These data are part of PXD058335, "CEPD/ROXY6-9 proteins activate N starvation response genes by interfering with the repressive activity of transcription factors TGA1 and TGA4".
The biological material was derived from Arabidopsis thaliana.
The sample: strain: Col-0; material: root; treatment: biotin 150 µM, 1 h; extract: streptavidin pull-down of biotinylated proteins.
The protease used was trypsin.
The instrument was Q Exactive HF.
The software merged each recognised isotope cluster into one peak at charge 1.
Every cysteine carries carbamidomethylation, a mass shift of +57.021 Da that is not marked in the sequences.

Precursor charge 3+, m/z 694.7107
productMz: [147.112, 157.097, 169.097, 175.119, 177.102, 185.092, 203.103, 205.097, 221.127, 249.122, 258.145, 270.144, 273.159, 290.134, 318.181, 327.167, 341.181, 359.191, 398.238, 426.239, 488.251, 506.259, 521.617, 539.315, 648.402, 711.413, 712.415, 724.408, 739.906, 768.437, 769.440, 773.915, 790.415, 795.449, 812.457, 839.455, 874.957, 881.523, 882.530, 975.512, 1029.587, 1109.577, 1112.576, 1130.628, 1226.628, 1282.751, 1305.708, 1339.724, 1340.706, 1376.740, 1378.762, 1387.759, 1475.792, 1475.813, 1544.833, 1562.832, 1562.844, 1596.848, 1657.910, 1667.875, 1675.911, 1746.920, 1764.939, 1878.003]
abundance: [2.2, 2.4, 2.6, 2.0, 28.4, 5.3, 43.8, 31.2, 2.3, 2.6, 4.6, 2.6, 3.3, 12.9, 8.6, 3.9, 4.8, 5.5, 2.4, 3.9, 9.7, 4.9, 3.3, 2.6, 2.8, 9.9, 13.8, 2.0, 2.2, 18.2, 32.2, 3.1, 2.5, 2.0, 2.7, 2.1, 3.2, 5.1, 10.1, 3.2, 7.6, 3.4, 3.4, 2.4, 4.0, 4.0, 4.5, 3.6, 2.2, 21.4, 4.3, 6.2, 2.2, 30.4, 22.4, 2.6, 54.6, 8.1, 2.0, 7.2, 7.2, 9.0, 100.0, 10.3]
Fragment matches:
203.10,y2
290.13,y3
812.46,y8
975.51,y9
1112.58,y10
1226.63,y11
1339.72,y12
1596.85,y15
1667.88,y16
1764.94,y17
1878.00,y18
205.10,b2
318.18,b3
185.09,y2-H2O
790.42,y15-NH3++
1746.92,y17-H2O
1675.91,b16-H2O
177.10,a2
157.10,int(GV)
169.10,int(PA)
258.15,int(TGV)
270.14,int(PAT)
327.17,int(PATG)
539.32,int(PATGVL)
Putative IDs: {"GFLPATGVLNHYRPVAVSPS": "99%"}
Modifications: none
Formula: C96H148N26O26
Calculated monoisotopic mass: 2081.1058 Da
Precursor error: +2.1 ppm
Share of listed intensity explained: 49%
Measured neutral mass: 2081.110 Da
Cleavage: one end was not made by the enzyme